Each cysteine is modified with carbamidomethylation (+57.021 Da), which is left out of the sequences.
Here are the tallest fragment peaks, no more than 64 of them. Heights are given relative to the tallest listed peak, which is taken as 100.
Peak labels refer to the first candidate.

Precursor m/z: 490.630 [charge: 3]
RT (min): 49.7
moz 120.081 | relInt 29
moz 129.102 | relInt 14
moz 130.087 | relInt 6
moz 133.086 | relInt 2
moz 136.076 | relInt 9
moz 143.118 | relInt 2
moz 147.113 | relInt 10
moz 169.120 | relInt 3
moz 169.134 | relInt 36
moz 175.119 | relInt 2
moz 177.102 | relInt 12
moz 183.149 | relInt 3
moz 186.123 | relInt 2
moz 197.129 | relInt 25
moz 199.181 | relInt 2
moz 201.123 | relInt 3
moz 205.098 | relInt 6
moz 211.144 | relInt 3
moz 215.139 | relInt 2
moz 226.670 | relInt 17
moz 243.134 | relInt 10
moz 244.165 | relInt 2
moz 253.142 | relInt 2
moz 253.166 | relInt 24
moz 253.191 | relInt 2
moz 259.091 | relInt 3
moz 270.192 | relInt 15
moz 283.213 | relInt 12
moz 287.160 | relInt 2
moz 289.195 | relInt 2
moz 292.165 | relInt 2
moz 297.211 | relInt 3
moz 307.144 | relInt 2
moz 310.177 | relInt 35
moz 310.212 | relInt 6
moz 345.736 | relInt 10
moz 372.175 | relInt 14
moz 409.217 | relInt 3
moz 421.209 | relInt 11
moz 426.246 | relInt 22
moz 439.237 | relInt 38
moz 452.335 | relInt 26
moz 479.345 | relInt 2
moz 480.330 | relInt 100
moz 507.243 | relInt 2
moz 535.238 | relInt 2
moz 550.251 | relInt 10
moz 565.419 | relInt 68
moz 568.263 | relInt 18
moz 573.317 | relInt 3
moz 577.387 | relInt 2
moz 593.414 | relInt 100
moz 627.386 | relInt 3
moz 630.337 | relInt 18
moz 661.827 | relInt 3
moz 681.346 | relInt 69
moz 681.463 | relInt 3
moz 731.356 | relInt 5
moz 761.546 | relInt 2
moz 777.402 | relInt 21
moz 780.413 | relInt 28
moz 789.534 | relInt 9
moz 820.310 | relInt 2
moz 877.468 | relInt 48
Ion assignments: 147.113 y1, 310.177 y2, 568.263 y4, 681.346 y5, 780.413 y6, 877.468 y7, 439.237 y7^2, 270.192 b2, 480.330 b4, 593.414 b5, 297.211 b5^2, 345.736 b6^2, 789.534 b7, 129.102 y1-H2O, 130.087 y1-NH3, 292.165 y2-H2O, 421.209 y3-H2O, 550.251 y4-H2O, 253.166 b2-NH3, 175.119 b3-H2O^2, 452.335 a4, 565.419 a5, 761.546 a7, 169.134 internal PV-CO, 183.149 internal PL-CO, 197.129 internal PV, 211.144 internal PL, 215.139 internal LE-CO, 243.134 internal LE, 259.091 internal EE, 310.212 internal IPV, 372.175 internal LEE, 535.238 internal LEEY, 136.076 imm Y
Matches: {"LRPLIPVLEEYK": "firm"}
Mods: none
Calculated mass: 1468.8654 Da
Explained intensity: 80%
Cleavages seen: 8 of 11
Protein match: Noelin (OLFM1, Q99784)
Location: 161-172
Order taken from the database: L1-R2, P3-L4

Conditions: Sample species: Homo sapiens. Fragmentation mode: HCD.